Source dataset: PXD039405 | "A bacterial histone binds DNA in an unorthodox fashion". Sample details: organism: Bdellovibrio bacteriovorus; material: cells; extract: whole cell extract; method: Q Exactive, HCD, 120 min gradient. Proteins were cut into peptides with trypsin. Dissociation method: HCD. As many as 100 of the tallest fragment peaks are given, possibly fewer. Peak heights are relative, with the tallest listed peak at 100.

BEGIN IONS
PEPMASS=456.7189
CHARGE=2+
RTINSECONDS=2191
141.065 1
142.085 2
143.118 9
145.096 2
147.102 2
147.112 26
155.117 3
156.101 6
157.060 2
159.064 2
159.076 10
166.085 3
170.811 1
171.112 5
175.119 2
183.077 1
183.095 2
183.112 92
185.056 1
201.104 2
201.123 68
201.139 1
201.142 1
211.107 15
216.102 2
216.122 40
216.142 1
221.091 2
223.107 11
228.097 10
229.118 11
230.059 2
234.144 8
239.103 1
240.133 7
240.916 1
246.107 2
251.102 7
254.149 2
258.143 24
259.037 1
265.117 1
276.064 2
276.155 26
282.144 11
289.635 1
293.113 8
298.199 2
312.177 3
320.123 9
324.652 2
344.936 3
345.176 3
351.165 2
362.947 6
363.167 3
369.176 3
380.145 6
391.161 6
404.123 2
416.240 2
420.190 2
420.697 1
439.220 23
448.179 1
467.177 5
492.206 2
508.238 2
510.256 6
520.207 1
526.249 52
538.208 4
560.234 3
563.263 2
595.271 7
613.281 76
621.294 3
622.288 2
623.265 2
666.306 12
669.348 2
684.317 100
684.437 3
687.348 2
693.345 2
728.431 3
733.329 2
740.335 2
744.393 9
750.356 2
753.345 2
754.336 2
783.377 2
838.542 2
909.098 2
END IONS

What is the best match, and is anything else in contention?
EVASSYEK (prob. 99%)

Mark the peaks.
  147.112 y1 +K
  276.155 y2 +E
  439.220 y3 +Y
  526.249 y4 +S
  613.281 y5 +S
  684.317 y6 +A
  229.118 b2 +EV
  258.143 y2-18
  508.238 y4-18
  595.271 y5-18
  666.306 y6-18
  211.107 b2-18
  282.144 b3-18
  369.176 b4-18
  201.123 a2
  141.065 int. AS-18
  143.118 int. VA-28
  159.076 int. AS
  171.112 int. VA
  223.107 int. SY-28
  228.097 int. ASS-18
  246.107 int. ASS
  251.102 int. SY
  265.117 int. YE-28
  293.113 int. YE
  345.176 int. VASS
  380.145 int. SYE
  467.177 int. SSYE

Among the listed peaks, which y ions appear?
y1, y2, y3, y4, y5 and y6.

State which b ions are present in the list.
b2.

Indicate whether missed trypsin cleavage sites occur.
Missed cleavages: none.

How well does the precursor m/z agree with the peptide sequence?
The calculated value is m/z 456.7191, and the resulting error is -0.4 ppm.